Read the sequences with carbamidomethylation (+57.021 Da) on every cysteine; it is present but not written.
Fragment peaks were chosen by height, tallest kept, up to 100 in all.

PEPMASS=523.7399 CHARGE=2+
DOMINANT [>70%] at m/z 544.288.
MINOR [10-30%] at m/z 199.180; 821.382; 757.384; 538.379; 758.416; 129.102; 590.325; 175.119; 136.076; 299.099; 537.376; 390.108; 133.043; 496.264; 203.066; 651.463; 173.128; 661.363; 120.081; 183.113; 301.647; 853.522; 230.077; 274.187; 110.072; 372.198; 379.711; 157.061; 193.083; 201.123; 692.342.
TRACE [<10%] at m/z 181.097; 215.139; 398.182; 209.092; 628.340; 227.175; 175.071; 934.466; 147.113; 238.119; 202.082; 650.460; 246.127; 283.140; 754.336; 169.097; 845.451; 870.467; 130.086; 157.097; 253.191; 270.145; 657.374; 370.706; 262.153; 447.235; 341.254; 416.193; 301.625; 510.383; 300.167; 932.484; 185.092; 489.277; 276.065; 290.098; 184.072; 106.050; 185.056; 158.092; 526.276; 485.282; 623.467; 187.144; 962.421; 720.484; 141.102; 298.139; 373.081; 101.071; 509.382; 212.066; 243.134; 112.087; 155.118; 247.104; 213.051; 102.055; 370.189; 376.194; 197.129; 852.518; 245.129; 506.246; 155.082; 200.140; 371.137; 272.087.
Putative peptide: NDCIPFH(ox)K - good
Precursor mass error: +0.1 ppm
Cleavages seen: 6 of 7
Identified fragments: 147.113 is y1; 300.167 is y2; 447.235 is y3; 544.288 is y4; 657.374 is y5; 230.077 is b2; 390.108 is b3; 129.102 is y1-H2O; 130.086 is y1-NH3; 283.140 is y2-NH3; 526.276 is y4-H2O; 212.066 is b2-H2O; 213.051 is b2-NH3; 373.081 is b3-NH3; 202.082 is a2; 398.182 is internal-PFH(ox); 110.072 is imm(H); 120.081 is imm(F); 133.043 is imm(C(cam))

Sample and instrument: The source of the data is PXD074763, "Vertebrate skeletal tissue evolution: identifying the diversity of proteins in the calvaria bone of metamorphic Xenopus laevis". The sample material stems from Xenopus laevis. Recorded for this sample: material: calvaria bone (frontoparietal); time: stage NF60 (metamorphic tadpole). The sample was digested using trypsin. These are HCD spectra acquired on Q Exactive HF-X.